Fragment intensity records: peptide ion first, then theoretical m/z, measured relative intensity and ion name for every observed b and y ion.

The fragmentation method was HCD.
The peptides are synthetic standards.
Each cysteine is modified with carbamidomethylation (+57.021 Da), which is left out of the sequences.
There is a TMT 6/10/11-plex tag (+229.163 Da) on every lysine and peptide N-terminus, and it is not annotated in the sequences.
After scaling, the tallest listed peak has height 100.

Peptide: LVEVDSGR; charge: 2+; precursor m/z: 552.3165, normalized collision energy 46
1. 175.119:57% <y1>
2. 232.140:9% <y2>
3. 319.172:100% <y3>
4. 343.254:42% <b1>
5. 434.199:5% <y4>
6. 442.323:22% <b2>
7. 533.268:9% <y5>
8. 571.365:31% <b3>
9. 662.310:2% <y6>
10. 670.434:4% <b4>
11. 761.379:4% <y7>
12. 785.461:5% <b5>

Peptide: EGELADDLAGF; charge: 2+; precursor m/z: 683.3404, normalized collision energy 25
1. 166.086:21% <y1>
2. 223.108:26% <y2>
3. 294.145:14% <y3>
4. 407.229:1% <y4>
5. 545.277:9% <b3>
6. 658.361:21% <b4>
7. 729.398:14% <b5>
8. 844.425:8% <b6>
9. 959.452:100% <b7>
10. 1072.536:31% <b8>
11. 1143.573:17% <b9>
12. 1200.595:7% <b10>

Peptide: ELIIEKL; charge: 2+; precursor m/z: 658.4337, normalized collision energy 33
1. 472.297:85% <b2>
2. 489.360:54% <y2>
3. 585.381:56% <b3>
4. 592.886:100% <b6(2+)>
5. 618.402:57% <y3>
6. 698.465:41% <b4>
7. 731.486:40% <y4>
8. 827.508:32% <b5>
9. 844.570:41% <y5>

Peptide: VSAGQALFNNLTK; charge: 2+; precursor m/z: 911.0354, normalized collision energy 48
1. 329.239:100% <b1>
2. 376.276:61% <y1>
3. 416.271:80% <b2>
4. 477.323:39% <y2>
5. 487.308:42% <b3>
6. 544.329:48% <b4>
7. 590.407:11% <y3>
8. 672.388:89% <b5>
9. 704.450:5% <y4>
10. 743.425:59% <b6>
11. 818.493:5% <y5>
12. 856.509:16% <b7>
13. 965.562:2% <y6>
14. 1003.577:3% <b8>
15. 1117.620:3% <b9>
16. 1231.663:2% <b10>

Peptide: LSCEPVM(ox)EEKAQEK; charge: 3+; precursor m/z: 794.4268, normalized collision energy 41
1. 343.254:65% <b1>
2. 376.276:54% <y1>
3. 430.286:38% <b2>
4. 505.318:31% <y2>
5. 531.340:19% <y5(2+)>
6. 590.317:43% <b3>
7. 595.861:16% <y6(2+)>
8. 633.377:36% <y3>
9. 660.382:13% <y7(2+)>
10. 704.414:44% <y4>
11. 719.360:100% <b4>
12. 816.412:20% <b5>
13. 831.960:2% <y10(2+)>
14. 915.481:25% <b6>
15. 1003.502:2% <b13(2+)>
16. 1061.672:6% <y5>
17. 1190.714:4% <y6>
18. 1319.757:4% <y7>

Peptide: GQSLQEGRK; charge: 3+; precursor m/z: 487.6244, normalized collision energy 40
1. 287.192:16% <b1>
2. 295.203:43% <y3(2+)>
3. 376.276:100% <y1>
4. 415.250:43% <b2>
5. 502.282:96% <b3>
6. 523.811:14% <y7(2+)>
7. 543.299:15% <b8(2+)>
8. 587.841:8% <y8(2+)>
9. 615.366:47% <b4>
10. 743.425:23% <b5>
11. 846.500:6% <y5>
12. 872.468:15% <b6>
13. 929.489:7% <b7>

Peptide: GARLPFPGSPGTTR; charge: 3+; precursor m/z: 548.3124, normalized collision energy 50
1. 120.081:23% <imm F>
2. 175.119:100% <y1>
3. 257.669:64% <b3(2+)>
4. 266.148:4% <y5(2+)>
5. 276.167:13% <y2>
6. 287.192:38% <b1>
7. 314.211:6% <b4(2+)>
8. 358.229:42% <b2>
9. 362.737:4% <b5(2+)>
10. 377.214:4% <y3>
11. 434.236:15% <y4>
12. 436.271:13% <b6(2+)>
13. 484.798:6% <b7(2+)>
14. 513.308:15% <b8(2+)>
15. 514.330:9% <b3>
16. 531.289:34% <y5>
17. 556.824:8% <b9(2+)>
18. 618.321:8% <y6>
19. 633.861:4% <b11(2+)>
20. 675.342:26% <y7>
21. 724.467:2% <b5>
22. 772.395:45% <y8>
23. 871.535:6% <b6>
24. 919.463:6% <y9>
25. 1016.516:15% <y10>
26. 1025.609:2% <b8>

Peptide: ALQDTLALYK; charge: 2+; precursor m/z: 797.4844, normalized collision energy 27
1. 301.207:50% <b1>
2. 376.276:59% <y1>
3. 414.291:43% <b2>
4. 539.339:61% <y2>
5. 542.350:34% <b3>
6. 652.423:38% <y3>
7. 657.377:100% <b4>
8. 723.460:45% <y4>
9. 758.425:22% <b5>
10. 836.544:25% <y5>
11. 871.509:33% <b6>
12. 937.592:74% <y6>
13. 942.546:38% <b7>
14. 1052.619:23% <y7>
15. 1055.630:38% <b8>
16. 1180.677:19% <y8>
17. 1218.693:17% <b9>
18. 1293.762:22% <y9>

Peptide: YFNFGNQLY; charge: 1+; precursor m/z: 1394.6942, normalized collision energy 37
1. 182.081:2% <y1>
2. 393.234:100% <b1>
3. 540.302:55% <b2>
4. 654.345:71% <b3>
5. 801.413:17% <b4>
6. 858.435:16% <b5>
7. 972.478:22% <b6>
8. 1100.536:8% <b7>

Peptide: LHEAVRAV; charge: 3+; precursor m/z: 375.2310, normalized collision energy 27
1. 118.086:4% <y1>
2. 189.123:4% <y2>
3. 222.650:1% <y4(2+)>
4. 240.660:84% <b2(2+)>
5. 258.169:2% <y5(2+)>
6. 305.182:56% <b3(2+)>
7. 340.700:23% <b4(2+)>
8. 343.254:80% <b1>
9. 345.224:24% <y3>
10. 390.234:3% <b5(2+)>
11. 391.219:11% <y7(2+)>
12. 444.293:44% <y4>
13. 468.285:2% <b6(2+)>
14. 480.313:74% <b2>
15. 503.803:1% <b7(2+)>
16. 515.330:100% <y5>
17. 609.356:3% <b3>
18. 644.373:61% <y6>
19. 680.393:2% <b4>

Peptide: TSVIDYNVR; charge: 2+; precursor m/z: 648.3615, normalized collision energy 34
1. 175.119:53% <y1>
2. 274.187:5% <y2>
3. 331.218:18% <b1>
4. 388.230:2% <y3>
5. 418.250:12% <b2>
6. 517.318:23% <b3>
7. 551.294:100% <y4>
8. 630.402:18% <b4>
9. 666.321:6% <y5>
10. 745.429:89% <b5>
11. 779.405:10% <y6>
12. 878.473:6% <y7>
13. 908.493:11% <b6>
14. 965.505:13% <y8>
15. 1022.536:20% <b7>
16. 1121.604:6% <b8>

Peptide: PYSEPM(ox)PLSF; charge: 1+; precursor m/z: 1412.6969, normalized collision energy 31
1. 463.255:16% <y4>
2. 490.286:17% <b2>
3. 577.318:25% <b3>
4. 706.361:100% <b4>
5. 707.343:7% <y6>
6. 803.414:23% <b5>
7. 950.449:15% <b6>
8. 1047.502:2% <b7>
9. 1160.586:3% <b8>
10. 1247.618:5% <b9>

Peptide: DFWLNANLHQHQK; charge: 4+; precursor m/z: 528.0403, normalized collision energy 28
1. 302.842:1% <y5(3+)>
2. 321.200:1% <y3(2+)>
3. 345.197:3% <b1>
4. 376.276:10% <y1>
5. 378.551:2% <y7(3+)>
6. 385.230:2% <y4(2+)>
7. 402.230:6% <y8(3+)>
8. 440.244:12% <y9(3+)>
9. 453.759:17% <y5(2+)>
10. 477.939:6% <y10(3+)>
11. 492.266:28% <b2>
12. 504.334:7% <y2>
13. 510.301:13% <y6(2+)>
14. 567.323:31% <y7(2+)>
15. 602.841:41% <y8(2+)>
16. 641.393:9% <y3>
17. 659.862:100% <y9(2+)>
18. 678.345:79% <b3>
19. 716.405:16% <y10(2+)>
20. 769.452:4% <y4>
21. 791.429:18% <b4>
22. 803.410:1% <b11(2+)>
23. 905.472:4% <b5>